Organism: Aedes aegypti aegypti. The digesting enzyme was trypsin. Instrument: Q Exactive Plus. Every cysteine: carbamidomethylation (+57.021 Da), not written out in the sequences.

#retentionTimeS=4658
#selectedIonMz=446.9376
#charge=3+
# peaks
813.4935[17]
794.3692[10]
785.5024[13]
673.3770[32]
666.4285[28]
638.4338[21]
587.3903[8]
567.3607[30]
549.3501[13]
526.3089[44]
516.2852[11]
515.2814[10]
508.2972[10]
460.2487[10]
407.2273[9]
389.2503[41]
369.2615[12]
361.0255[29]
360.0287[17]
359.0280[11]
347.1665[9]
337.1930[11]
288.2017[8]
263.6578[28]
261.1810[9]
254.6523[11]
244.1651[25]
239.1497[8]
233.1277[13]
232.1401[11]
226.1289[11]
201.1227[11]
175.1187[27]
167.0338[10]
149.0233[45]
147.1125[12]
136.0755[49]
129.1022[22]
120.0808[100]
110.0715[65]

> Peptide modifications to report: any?
No modification to report.

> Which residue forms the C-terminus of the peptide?
The residue is arginine (R).

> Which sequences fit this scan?
VRLPTVFHTIR
Reliability: 0.99

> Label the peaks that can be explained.
b2-NH3 2+ 120.08; H immonium 110.07; y4 526.31; y3 389.25; y5 673.38; b5 567.36; y4 2+ 263.66; b6 666.43; y1 175.12; a6 638.43; b7 813.49; b5-H2O 549.35; a7 785.50; b3 369.26; y4-H2O 2+ 254.65; y5 2+ 337.19; int TV 201.12; y4-H2O 508.30; b2-NH3 239.15; y2 288.20

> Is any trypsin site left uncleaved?
missed=1; after R2.

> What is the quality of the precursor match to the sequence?
Referenced to the computed m/z of 446.9383, the error is -1.7 ppm.

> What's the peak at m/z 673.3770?
The identity of the m/z 673.3770 peak is y5: the last 5 residues (FHTIR), charge 1+.

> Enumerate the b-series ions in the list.
b3, b5, b6 and b7.